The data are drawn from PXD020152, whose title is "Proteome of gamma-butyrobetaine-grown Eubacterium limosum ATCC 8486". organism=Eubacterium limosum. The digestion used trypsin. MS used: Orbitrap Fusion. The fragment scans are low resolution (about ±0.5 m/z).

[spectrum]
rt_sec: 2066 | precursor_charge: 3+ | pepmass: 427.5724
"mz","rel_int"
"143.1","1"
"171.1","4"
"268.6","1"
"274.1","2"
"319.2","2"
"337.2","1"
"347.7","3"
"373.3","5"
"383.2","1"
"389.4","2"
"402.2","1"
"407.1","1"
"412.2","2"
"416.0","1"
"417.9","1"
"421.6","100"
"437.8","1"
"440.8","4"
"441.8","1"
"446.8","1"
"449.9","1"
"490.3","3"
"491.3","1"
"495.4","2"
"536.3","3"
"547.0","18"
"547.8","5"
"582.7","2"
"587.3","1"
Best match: VALVGFGTFDVR
Match probability: 99%
Mods: none
Chemical formula: C60H93N15O16
Precursor error: +2.3 ppm
Bonds covered: 3 of 11
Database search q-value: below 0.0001
Order taken from the database: V1-A2, L3-F6, G7-T8, F9-R12
Peak identities: {"y10-18^2": 547.0, "b8^2": 373.3, "b2": 171.1, "y8-18^2": 440.8, "y4": 536.3, "y9-18^2": 490.3, "y6^2": 347.7}